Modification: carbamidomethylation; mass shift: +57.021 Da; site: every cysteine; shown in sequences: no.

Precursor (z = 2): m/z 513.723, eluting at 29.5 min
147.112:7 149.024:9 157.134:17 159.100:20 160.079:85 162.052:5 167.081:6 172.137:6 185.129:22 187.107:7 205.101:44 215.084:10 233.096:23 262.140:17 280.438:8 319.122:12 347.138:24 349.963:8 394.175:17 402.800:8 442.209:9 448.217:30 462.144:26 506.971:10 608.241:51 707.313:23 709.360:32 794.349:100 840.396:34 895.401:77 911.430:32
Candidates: {"MTSVCWDK": "99%"}
Elemental formula: C43H67N11O14S2
Matched intensity: 56%
Cleavages seen: 7 of 7
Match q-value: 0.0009
Observed mass: 1025.431 Da
Order not fixed by the main ion series: none
Marked peaks:
y_1 147.112
internal SV 187.107
a_2 205.101
b_2-H2O 215.084
b_2 233.096
y_2 262.140
internal SVC 347.138
y_3 448.217
internal CWD 462.144
y_4 608.241
y_5 707.313
y_6 794.349
y_7 895.401

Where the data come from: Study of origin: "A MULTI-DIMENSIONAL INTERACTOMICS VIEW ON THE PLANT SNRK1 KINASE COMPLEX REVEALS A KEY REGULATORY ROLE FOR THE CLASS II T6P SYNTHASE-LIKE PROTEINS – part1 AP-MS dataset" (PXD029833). The sample originates from Arabidopsis thaliana. The peptides result from digestion with trypsin.